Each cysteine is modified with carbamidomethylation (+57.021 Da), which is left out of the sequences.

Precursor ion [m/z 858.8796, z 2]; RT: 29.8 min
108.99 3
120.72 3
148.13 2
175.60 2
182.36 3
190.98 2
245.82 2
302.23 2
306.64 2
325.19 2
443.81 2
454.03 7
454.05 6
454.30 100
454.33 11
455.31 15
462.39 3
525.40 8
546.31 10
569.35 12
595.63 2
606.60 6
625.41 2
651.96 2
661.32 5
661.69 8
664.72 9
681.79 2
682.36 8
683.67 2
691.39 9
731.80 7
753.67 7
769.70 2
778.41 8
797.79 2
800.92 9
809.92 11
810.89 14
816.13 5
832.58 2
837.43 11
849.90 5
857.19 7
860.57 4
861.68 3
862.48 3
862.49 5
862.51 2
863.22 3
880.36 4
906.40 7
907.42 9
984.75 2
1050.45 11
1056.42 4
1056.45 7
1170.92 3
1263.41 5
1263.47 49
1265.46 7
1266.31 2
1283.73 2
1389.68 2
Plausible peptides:
  RFIEDEDY(ph)DPPIK: 0.85
Molecular formula: C74H110N17O28P
Monoisotopic mass: 1715.7444 Da
Mass error: +0.2 ppm
Cleavages seen: 3 of 12
Source protein: Histone-lysine N-methyltransferase 2A (KMT2A, Q03164)
Protein positions: 427-439
What each peak is:
108.99 3 (n/a)
120.72 3 (n/a)
148.13 2 (n/a)
175.60 2 (n/a)
182.36 3 (n/a)
190.98 2 (n/a)
245.82 2 (n/a)
302.23 2 (n/a)
306.64 2 (n/a)
325.19 2 (n/a)
443.81 2 (n/a)
454.03 7 (n/a)
454.05 6 (n/a)
454.30 100 (y4)
454.33 11 (n/a)
455.31 15 (n/a)
462.39 3 (n/a)
525.40 8 (n/a)
546.31 10 (b4)
569.35 12 (n/a)
595.63 2 (n/a)
606.60 6 (n/a)
625.41 2 (n/a)
651.96 2 (n/a)
661.32 5 (b5)
661.69 8 (n/a)
664.72 9 (n/a)
681.79 2 (n/a)
682.36 8 (n/a)
683.67 2 (n/a)
691.39 9 (n/a)
731.80 7 (n/a)
753.67 7 (n/a)
769.70 2 (n/a)
778.41 8 (n/a)
797.79 2 (n/a)
800.92 9 (n/a)
809.92 11 (n/a)
810.89 14 (n/a)
816.13 5 (n/a)
832.58 2 (n/a)
837.43 11 (n/a)
849.90 5 (n/a)
857.19 7 (n/a)
860.57 4 (n/a)
861.68 3 (n/a)
862.48 3 (n/a)
862.49 5 (n/a)
862.51 2 (n/a)
863.22 3 (n/a)
880.36 4 (n/a)
906.40 7 (n/a)
907.42 9 (n/a)
984.75 2 (n/a)
1050.45 11 (n/a)
1056.42 4 (y8)
1056.45 7 (n/a)
1170.92 3 (n/a)
1263.41 5 (n/a)
1263.47 49 (b9)
1265.46 7 (n/a)
1266.31 2 (n/a)
1283.73 2 (n/a)
1389.68 2 (n/a)

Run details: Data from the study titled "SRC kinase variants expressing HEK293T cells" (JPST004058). In terms of species, the sample is from Homo sapiens. HEK293T cells expressing GFP-fused SRC kinase domain variants were compared with GFP-only control cells. Phosphopeptides were enriched and analysed by phosphoproteomics to study the effects of the variants. Conditions of this sample: strain: HEK293T; material: cell lysate; extract: TiO2 phosphopeptide enrichment. The digest was prepared with trypsin.